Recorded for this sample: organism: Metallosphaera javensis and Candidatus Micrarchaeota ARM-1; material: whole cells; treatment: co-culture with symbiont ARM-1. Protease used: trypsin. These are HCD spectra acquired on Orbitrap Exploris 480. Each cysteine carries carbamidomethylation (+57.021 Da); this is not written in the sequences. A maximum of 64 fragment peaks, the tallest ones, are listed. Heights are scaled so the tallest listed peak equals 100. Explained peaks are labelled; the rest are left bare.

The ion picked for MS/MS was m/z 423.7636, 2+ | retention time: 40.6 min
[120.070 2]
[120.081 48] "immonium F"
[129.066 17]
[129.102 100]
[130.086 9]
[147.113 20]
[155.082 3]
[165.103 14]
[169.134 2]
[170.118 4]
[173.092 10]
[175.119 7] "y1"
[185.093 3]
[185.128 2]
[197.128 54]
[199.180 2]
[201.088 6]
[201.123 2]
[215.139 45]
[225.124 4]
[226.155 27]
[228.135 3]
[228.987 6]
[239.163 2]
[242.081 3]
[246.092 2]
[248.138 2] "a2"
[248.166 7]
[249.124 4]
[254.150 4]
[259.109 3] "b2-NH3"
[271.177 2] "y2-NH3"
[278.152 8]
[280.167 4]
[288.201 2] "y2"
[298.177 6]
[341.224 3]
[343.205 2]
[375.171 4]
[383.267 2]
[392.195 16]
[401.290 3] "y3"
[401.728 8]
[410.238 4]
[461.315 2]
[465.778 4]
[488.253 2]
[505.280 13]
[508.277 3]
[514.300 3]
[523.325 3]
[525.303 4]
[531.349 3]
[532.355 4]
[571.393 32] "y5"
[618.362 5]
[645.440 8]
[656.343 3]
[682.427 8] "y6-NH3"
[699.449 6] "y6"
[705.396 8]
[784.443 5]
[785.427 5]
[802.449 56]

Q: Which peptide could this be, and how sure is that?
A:
  FQGIIIR | 0.95

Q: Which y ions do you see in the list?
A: y1, y2, y3, y5 and y6.

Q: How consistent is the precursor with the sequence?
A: Using the theoretical m/z of 423.7634, one obtains an error of +0.4 ppm.